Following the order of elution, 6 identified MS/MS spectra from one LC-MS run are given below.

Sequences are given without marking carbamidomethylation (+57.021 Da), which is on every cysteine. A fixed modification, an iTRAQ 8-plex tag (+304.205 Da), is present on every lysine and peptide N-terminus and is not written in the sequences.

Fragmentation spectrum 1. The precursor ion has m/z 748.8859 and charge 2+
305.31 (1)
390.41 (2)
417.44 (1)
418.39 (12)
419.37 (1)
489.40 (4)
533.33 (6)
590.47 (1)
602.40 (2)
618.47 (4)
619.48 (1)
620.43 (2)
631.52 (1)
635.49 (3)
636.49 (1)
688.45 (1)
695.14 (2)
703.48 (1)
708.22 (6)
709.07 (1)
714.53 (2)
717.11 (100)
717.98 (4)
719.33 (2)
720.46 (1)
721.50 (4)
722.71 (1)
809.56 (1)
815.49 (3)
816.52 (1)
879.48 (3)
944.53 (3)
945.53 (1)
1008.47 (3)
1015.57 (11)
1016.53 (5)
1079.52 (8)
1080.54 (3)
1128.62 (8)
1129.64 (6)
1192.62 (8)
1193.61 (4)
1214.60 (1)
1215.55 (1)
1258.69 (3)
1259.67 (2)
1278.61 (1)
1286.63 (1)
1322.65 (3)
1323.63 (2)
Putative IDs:
1. LAETM(ox)NNIDR	0.90
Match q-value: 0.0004
Annotated peaks:
- a1, 390.41
- b1, 418.39
- b1 M+1, 419.37
- b2, 489.40
- b3, 618.47
- b3 M+1, 619.48
- y7, 879.48
- y8, 1008.47
- y9, 1079.52
- y9 M+1, 1080.54
- b9, 1322.65
- b9 M+1, 1323.63

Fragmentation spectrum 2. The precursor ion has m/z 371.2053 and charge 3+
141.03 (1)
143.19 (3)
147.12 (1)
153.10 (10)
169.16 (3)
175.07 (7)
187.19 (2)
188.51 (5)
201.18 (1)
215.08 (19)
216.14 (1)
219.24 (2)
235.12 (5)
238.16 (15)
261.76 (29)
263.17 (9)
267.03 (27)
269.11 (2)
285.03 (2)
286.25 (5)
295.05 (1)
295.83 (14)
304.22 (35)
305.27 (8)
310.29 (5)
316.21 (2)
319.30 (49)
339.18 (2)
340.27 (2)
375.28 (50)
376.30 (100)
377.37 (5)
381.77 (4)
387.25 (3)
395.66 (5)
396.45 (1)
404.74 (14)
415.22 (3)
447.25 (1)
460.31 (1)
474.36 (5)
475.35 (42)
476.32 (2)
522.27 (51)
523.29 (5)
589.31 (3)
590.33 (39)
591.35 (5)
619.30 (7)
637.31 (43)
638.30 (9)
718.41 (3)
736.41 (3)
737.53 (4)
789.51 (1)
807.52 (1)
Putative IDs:
1. AVDFAER	0.99
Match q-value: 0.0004
Annotated peaks:
- y1, 175.07
- b2++, 238.16
- y4++, 261.76
- y2-H2O, 286.25
- b3++, 295.83
- y2, 304.22
- y5++, 319.30
- y3, 375.28
- b1, 376.30
- b1 M+1, 377.37
- b5++, 404.74
- b2, 475.35
- b2 M+1, 476.32
- y4, 522.27
- y4 M+1, 523.29
- b3, 590.33
- b3 M+1, 591.35
- y5-H2O, 619.30
- y5, 637.31
- y5 M+1, 638.30
- y6-H2O, 718.41
- y6, 736.41
- b4, 737.53

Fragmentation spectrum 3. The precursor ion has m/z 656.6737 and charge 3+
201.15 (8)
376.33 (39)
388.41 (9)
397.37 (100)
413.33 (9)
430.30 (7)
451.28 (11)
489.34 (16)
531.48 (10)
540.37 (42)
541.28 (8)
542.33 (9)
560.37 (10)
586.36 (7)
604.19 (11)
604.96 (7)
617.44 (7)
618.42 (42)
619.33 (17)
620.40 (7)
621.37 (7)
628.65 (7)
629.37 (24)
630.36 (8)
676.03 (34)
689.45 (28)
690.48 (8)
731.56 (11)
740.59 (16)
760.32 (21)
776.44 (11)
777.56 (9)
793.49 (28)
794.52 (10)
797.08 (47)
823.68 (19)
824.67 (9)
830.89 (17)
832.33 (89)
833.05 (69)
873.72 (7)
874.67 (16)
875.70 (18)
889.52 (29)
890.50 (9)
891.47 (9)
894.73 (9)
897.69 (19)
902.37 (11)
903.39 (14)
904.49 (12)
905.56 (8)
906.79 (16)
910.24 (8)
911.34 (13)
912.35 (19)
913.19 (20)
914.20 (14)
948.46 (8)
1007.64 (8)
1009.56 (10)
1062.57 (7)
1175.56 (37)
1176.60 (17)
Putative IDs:
1. AIEAAENGDFSEVRR	0.99
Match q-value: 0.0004
Annotated peaks:
- b1, 376.33
- y6++, 397.37
- y3-NH3, 413.33
- y3, 430.30
- b2, 489.34
- y9++, 540.37
- y4-NH3, 542.33
- b3, 618.42
- b3 M+1, 619.33
- y5-NH3, 629.37
- y5-NH3 M+1, 630.36
- y12++, 676.03
- b4, 689.45
- b4 M+1, 690.48
- y13-H2O++, 731.56
- y13++, 740.59
- y6-NH3, 776.44
- y6, 793.49
- y6 M+1, 794.52
- y14++, 797.08
- b6, 889.52
- b6 M+1, 890.50
- y7-NH3, 891.47
- b14++, 897.69
- y8-NH3, 948.46
- y9-NH3, 1062.57
- b9, 1175.56
- b9 M+1, 1176.60

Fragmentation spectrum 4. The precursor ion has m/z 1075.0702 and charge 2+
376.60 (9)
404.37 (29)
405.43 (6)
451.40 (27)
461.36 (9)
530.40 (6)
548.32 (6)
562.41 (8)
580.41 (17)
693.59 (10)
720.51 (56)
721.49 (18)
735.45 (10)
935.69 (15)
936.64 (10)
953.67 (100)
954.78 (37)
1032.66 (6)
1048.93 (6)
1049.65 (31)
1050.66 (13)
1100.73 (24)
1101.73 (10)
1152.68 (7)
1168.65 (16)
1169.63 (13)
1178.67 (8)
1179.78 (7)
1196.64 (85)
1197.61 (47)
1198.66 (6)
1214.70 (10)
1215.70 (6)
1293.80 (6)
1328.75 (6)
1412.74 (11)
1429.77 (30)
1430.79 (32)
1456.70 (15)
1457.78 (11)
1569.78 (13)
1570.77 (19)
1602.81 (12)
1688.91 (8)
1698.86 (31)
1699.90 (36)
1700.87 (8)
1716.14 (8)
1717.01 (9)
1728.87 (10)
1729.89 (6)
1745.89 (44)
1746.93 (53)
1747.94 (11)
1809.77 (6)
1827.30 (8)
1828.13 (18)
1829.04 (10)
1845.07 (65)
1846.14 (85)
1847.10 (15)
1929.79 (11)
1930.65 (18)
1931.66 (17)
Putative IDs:
1. VGSGDTNNFPYLEK	0.99
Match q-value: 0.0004
Annotated peaks:
- b1, 404.37
- b1 M+1, 405.43
- y1, 451.40
- b2, 461.36
- b3-H2O, 530.40
- b3, 548.32
- y2-H2O, 562.41
- y2, 580.41
- y3, 693.59
- b5, 720.51
- b5 M+1, 721.49
- b7 or y5-H2O, 935.69
- y5, 953.67
- y5 M+1, 954.78
- b8-NH3, 1032.66
- b8, 1049.65
- b8 M+1, 1050.66
- y6, 1100.73
- y6 M+1, 1101.73
- a9, 1168.65
- b9-H2O, 1178.67
- b9, 1196.64
- b9 M+1, 1197.61
- y7, 1214.70
- y7 M+1, 1215.70
- b10, 1293.80
- y8, 1328.75
- y9-NH3, 1412.74
- y9, 1429.77
- y9 M+1, 1430.79
- b11, 1456.70
- b11 M+1, 1457.78
- b12, 1569.78
- y12, 1688.91
- b13, 1698.86
- b13 M+1, 1699.90
- y13-NH3, 1728.87
- y13-NH3 M+1, 1729.89
- y13, 1745.89
- y13 M+1, 1746.93

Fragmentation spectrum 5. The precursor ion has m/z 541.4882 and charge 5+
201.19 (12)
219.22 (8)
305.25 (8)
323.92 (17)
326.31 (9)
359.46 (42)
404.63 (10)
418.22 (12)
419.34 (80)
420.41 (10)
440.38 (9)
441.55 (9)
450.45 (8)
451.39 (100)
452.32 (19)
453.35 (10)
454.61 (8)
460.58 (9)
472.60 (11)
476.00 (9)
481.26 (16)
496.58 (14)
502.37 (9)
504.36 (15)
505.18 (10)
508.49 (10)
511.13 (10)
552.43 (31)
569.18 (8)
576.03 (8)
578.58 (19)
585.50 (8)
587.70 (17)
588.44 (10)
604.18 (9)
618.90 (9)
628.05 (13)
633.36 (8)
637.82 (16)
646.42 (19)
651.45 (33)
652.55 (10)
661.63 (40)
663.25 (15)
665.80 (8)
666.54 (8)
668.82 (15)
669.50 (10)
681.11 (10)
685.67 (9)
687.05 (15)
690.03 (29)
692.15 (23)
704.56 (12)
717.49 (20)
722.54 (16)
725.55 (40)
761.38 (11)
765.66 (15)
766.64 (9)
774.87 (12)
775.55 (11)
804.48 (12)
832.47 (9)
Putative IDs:
1. NINADEAAAM(ox)GAVYQAAALSK	0.99
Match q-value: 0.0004
Annotated peaks:
- b4++, 359.46
- b1, 419.34
- b1 M+1, 420.41
- y1, 451.39
- y1 M+1, 452.32
- a2, 504.36
- b8++, 552.43
- y8++, 578.58
- y9++, 628.05
- b3, 646.42
- y3, 651.45
- y3 M+1, 652.55
- b10++, 661.63
- b11++, 690.03
- y11++, 692.15
- y4-H2O, 704.56
- b4, 717.49
- y4, 722.54
- b12++, 725.55
- y12++, 765.66
- b13++, 774.87
- a5, 804.48
- b5, 832.47

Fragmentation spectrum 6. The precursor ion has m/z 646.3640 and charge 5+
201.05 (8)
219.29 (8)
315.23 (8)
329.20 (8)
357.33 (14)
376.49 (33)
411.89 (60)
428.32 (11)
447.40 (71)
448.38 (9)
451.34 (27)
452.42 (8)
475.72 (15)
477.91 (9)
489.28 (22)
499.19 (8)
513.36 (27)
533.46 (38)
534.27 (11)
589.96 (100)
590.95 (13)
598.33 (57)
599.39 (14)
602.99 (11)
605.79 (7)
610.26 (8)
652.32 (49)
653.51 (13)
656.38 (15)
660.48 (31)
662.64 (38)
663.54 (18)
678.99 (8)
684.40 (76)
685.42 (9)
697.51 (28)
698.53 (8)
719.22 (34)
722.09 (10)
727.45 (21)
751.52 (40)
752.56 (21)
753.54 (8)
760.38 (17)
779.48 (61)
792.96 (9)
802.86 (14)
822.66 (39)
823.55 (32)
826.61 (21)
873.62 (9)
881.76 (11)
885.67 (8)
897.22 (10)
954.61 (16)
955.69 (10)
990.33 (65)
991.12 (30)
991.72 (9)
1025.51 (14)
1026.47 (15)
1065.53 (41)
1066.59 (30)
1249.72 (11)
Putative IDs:
1. LAYVAAGDLAPINAFIGGLAAQEVM(ox)K	0.99
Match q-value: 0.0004
Annotated peaks:
- b4++, 376.49
- b6++, 447.40
- y1, 451.34
- y1 M+1, 452.42
- y5++, 477.91
- b2, 489.28
- y6++, 513.36
- b8++, 533.46
- b9++, 589.96
- y2, 598.33
- y2 M+1, 599.39
- y8++, 605.79
- b3, 652.32
- b3 M+1, 653.51
- y10++, 662.64
- y3, 697.51
- y3 M+1, 698.53
- y11++, 719.22
- b4, 751.52
- b4 M+1, 752.56
- b5, 822.66
- y4, 826.61
- y5, 954.61
- y5 M+1, 955.69
- y16++, 990.33
- y6, 1025.51
- b8, 1065.53
- b10, 1249.72

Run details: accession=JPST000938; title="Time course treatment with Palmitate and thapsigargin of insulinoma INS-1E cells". Sample origin: Rattus rattus. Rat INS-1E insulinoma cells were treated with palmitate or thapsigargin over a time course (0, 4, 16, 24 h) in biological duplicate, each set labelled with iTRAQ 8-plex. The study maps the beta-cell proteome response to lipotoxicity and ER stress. The digestion used trypsin. Fragmentation was carried out by CID, with LTQ Orbitrap Velos as the instrument. Low-resolution MS/MS; allow 0.5 m/z on fragment masses.